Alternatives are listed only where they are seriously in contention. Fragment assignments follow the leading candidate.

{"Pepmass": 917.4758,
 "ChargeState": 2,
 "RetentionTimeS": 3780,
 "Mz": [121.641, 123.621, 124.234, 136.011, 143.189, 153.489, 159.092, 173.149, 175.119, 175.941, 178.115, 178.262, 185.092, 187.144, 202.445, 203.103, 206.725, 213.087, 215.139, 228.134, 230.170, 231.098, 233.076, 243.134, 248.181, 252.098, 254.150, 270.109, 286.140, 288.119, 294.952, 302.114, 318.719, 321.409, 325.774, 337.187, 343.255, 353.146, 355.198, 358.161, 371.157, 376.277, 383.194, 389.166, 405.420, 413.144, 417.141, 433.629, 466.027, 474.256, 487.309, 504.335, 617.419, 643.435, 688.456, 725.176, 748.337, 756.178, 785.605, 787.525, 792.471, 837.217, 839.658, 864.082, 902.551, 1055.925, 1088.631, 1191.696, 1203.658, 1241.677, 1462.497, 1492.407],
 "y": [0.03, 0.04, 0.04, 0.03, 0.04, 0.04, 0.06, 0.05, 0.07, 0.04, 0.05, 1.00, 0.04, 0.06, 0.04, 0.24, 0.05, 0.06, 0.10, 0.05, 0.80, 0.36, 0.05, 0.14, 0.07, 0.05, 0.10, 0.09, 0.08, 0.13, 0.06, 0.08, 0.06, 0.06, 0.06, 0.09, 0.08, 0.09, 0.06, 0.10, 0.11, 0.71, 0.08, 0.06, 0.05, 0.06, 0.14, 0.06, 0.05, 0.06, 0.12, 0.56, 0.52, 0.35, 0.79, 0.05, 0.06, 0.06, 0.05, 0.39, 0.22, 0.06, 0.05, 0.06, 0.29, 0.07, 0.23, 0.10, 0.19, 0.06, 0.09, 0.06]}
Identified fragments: 159.092 -> immonium W | 187.144 -> internal TL-CO | 203.103 -> a2 | 213.087 -> b2-H2O | 215.139 -> internal TL | 230.170 -> tag ion | 231.098 -> b2 | 243.134 -> internal LE | 270.109 -> b3-H2O | 286.140 -> internal DVA | 288.119 -> b3 | 302.114 -> internal DW | 358.161 -> internal LED | 371.157 -> b4-H2O | 376.277 -> y1 | 389.166 -> b4 | 417.141 -> internal DWD | 487.309 -> y2-NH3 | 504.335 -> y2 | 617.419 -> y3 | 688.456 -> y4 | 787.525 -> y5 | 902.551 -> y6 | 1088.631 -> y7 | 1203.658 -> y8
Best match: TEGTLEDWDVAIQK[TMT6plex]
Est. probability: 99%
Next best: -
Error: +0.6 ppm; Explained intensity: 61%; Bonds covered: 11 of 13; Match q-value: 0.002; Observed mass: 1832.937 Da; Order not shown by the fragments: T1-E2, L5-E6

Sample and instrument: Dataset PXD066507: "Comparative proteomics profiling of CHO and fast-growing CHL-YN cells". Sample organism: Cricetulus griseus. Protease used: trypsin. Mass spectrometer Orbitrap Fusion Lumos, fragmentation HCD.